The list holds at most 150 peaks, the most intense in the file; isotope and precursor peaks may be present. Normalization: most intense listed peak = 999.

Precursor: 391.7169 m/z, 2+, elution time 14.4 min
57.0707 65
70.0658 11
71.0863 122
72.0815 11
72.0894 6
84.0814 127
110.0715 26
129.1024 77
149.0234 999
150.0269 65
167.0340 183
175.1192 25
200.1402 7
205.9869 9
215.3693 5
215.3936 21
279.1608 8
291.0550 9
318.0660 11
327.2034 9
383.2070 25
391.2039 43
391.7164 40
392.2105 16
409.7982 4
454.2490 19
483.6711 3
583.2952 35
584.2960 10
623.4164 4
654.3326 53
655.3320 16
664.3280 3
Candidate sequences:
* KAEAAHR | highly likely
Modified residues: none | Elemental formula: C32H55N13O10 | Intensity explained: 18% | Observed mass: 781.419 Da | Order not shown by the fragments: A4-H6
Ion assignments: 84.0814 is imm. K-NH3, 654.3326 is y6, 391.7164 is precursor++, 583.2952 is y5, 110.0715 is imm. H, 175.1192 is y1, 383.2070 is precursor-NH3++, 454.2490 is y4, 655.3320 is y6 13C, 584.2960 is y5 13C, 200.1402 is b2

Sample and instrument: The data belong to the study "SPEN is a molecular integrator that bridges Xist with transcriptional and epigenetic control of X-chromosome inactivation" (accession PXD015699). The sample comes from Mus musculus. Sample conditions: material: nuclear extract; extract: GFP-trap immunoprecipitate. Peptides were produced with trypsin as the protease. The spectra come from Q Exactive HF-X, and fragmentation was by HCD.